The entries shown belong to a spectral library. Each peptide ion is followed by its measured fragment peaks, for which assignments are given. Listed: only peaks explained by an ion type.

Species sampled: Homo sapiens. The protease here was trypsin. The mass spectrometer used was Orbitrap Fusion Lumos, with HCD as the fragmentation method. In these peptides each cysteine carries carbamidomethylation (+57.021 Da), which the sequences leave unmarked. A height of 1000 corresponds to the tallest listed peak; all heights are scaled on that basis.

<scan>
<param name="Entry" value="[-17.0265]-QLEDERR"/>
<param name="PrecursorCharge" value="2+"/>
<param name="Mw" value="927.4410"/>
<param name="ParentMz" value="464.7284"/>
<mz>102.06 112.09 158.09 175.12 197.13 225.12 227.07 245.08 279.64 286.15 288.15 314.19 331.22 352.67 354.17 443.24 455.72 469.19 558.26 687.31 754.34</mz>
<intensity>386 213 51 561 1000 226 75 120 61 49 351 160 100 68 72 286 105 58 458 278 96</intensity>
<assignment>"Imm-E" "Imm-R-NH3" "y1-NH3" "y1" "a2" "b2" "ED-H2O internal" "ED internal" "y4-NH3++" "ER internal" "y4++" "y2-NH3" "y2" "y5++" "b3" "y3-NH3" "parent-H2O++" "b4" "y4-NH3" "y5-NH3" "b6"</assignment>
</scan>
P(correct): 99%

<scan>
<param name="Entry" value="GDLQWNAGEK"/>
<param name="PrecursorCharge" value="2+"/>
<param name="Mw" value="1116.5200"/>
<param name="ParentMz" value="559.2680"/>
<mz>129.10 147.11 242.15 258.14 286.14 333.18 404.21 407.70 518.26 704.34 814.38 815.37 832.39</mz>
<intensity>193 177 329 86 154 196 235 108 350 1000 89 419 276</intensity>
<assignment>"y1-H2O" "y1" "LQ internal" "a3" "b3" "y3" "y4" "y7-H2O++" "y5" "y6" "y7-H2O" "y7-NH3" "y7"</assignment>
</scan>
P(correct): 99%

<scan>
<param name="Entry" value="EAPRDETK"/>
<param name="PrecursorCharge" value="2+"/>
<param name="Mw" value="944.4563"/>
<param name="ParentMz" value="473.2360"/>
<mz>129.10 130.09 147.11 230.15 248.16 359.19 373.20 377.20 648.34 745.39</mz>
<intensity>1000 336 548 231 761 380 713 193 986 769</intensity>
<assignment>"y1-H2O" "y1-NH3" "y1" "y2-H2O" "y2" "y3-H2O" "y6++" "y3" "y5" "y6"</assignment>
</scan>
P(correct): 98%

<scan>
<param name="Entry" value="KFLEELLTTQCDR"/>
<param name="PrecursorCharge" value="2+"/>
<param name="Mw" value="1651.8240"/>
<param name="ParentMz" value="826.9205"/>
<mz>175.12 372.18 578.24 679.28 780.33 893.41 1006.50 1135.54 1264.58 1377.67</mz>
<intensity>258 186 121 358 1000 853 540 543 591 606</intensity>
<assignment>"y1" "LEE internal" "y4" "y5" "y6" "y7" "y8" "y9" "y10" "y11"</assignment>
</scan>
P(correct): 99%